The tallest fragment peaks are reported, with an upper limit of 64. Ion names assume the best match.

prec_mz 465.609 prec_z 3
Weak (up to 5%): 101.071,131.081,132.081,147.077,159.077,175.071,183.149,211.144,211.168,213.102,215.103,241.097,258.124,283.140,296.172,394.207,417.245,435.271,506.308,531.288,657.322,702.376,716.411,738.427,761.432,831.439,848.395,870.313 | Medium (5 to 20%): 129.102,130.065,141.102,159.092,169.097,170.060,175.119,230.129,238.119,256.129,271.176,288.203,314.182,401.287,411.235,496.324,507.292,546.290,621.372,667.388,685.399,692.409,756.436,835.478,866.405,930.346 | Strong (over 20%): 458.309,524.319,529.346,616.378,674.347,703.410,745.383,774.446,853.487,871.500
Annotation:
175.119,y(1) +R
288.203,y(2) +L
401.287,y(3) +L
458.309,y(4) +G
529.346,y(5) +A
616.378,y(6) +S
703.410,y(7) +S
774.446,y(8) +A
871.500,y(9) +P
314.182,b(3) +KNA
411.235,b(4) +P
524.319,b(5) +L
621.372,b(6) +P
692.409,b(7) +A
271.176,y(2)-NH3
685.399,y(7)-H2O
756.436,y(8)-H2O
853.487,y(9)-H2O
296.172,b(3)-H2O
394.207,b(4)-NH3
506.308,b(5)-H2O
507.292,b(5)-NH3
761.432,b(8)-H2O
496.324,a(5)
131.081,internal AS-CO
141.102,internal AP-CO
147.077,internal SS-CO
159.077,internal AS
169.097,internal AP
175.071,internal SS
183.149,internal PL-CO
211.144,internal PL
238.119,internal PAS-H2O
256.129,internal PAS
283.140,internal NAP
Matches:
1. KNAPLPASSAGLLR (99%)
PTMs: none | Protein's organism: Nitrososphaera viennensis | Observed mass: 1393.805 Da | Residues whose order the peaks leave open: K1-A3

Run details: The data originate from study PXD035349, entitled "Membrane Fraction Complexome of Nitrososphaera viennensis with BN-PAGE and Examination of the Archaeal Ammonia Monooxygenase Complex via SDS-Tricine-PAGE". The sample was sourced from Nitrososphaera viennensis EN76. Recorded for this sample: strain: EN76; material: membrane fraction; medium: freshwater medium with ammonium chloride and pyruvate; setting: continuous bioreactor culture; extract: n-dodecyl-beta-D-maltoside solubilised membrane proteins, gel bands. Enzymatic digestion was performed using trypsin. The instrument used was Q Exactive HF. Fragment peaks have been charge-reduced to 1+ wherever their charge could be determined.